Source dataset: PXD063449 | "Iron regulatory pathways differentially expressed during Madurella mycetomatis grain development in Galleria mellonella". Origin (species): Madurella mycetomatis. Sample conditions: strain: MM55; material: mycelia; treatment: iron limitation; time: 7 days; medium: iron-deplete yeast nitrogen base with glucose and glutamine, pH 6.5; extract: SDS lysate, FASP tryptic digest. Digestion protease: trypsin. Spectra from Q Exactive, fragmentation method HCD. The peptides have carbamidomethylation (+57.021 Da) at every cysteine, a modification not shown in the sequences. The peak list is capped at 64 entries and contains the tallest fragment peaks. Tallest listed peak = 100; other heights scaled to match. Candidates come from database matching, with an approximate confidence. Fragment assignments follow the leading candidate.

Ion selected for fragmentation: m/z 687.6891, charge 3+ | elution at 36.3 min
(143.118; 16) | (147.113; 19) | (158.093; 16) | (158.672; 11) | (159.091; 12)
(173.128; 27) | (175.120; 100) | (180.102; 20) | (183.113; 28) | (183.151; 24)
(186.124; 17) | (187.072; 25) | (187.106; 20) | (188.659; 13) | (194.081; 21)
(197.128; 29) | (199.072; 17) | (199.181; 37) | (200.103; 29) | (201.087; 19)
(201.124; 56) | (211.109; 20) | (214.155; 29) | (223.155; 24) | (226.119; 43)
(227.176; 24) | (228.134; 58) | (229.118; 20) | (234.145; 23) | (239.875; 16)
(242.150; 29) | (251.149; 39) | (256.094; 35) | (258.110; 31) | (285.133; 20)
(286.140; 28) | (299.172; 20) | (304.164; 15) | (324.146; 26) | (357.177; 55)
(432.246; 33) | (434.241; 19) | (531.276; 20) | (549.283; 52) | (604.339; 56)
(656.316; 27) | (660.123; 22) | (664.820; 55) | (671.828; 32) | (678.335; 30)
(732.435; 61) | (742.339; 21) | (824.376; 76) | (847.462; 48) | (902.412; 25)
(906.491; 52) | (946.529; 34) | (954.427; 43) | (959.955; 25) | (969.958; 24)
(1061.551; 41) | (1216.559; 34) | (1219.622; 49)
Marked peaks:
* 158.093 = y(1)-17
* 175.120 = y(1)
* 211.109 = b(2)-17
* 228.134 = b(2)
* 286.140 = internal VEG
* 357.177 = b(3)
* 434.241 = y(4)
* 531.276 = y(10)^2
* 604.339 = y(6)
* 732.435 = y(7)
* 847.462 = y(8)
* 946.529 = y(9)
* 1061.551 = y(10)
* 1219.622 = y(12)
Likeliest peptide: VQEVEGSLGTDVDKGLTSAR
Estimated confidence: 99%
Formula: C85H145N25O34
Monoisotopic mass: 2060.0386 Da
Share of listed intensity explained: 30%
Cleavages seen: 10 of 19
Organism: Madurella mycetomatis
Neutral mass: 2060.045 Da
Cleavage: one end was not made by the enzyme
Stretches of unproven order: V1-Q2, V4-L8, G9-T10, G15-L16, T17-A19